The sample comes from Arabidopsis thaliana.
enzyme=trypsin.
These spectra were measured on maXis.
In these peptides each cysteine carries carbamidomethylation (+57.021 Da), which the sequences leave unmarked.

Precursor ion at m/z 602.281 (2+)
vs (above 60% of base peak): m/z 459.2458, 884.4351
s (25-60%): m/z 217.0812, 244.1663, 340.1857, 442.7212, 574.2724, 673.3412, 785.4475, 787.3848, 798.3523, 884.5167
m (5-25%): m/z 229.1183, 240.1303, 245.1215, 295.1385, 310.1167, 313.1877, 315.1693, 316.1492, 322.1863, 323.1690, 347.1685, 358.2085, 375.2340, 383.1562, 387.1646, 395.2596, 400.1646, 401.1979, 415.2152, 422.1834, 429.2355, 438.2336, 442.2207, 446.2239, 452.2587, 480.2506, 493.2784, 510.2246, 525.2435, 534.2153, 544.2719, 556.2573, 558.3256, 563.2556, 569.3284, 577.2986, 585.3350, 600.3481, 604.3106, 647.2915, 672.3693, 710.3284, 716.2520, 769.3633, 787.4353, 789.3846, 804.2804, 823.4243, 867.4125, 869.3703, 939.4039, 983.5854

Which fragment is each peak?
322.1863: y2, 442.2207: y3-NH3, 442.7212: y7²⁺, 459.2458: y3, 556.2573: y4-H2O, 563.2556: int PNVDH, 574.2724: y4, 673.3412: y5, 710.3284: int PNVDHF, 787.3848: y6, 867.4125: y7-NH3, 884.4351: y7

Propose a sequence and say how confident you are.
GDFPNVDHFR
Confidence in the match: 99%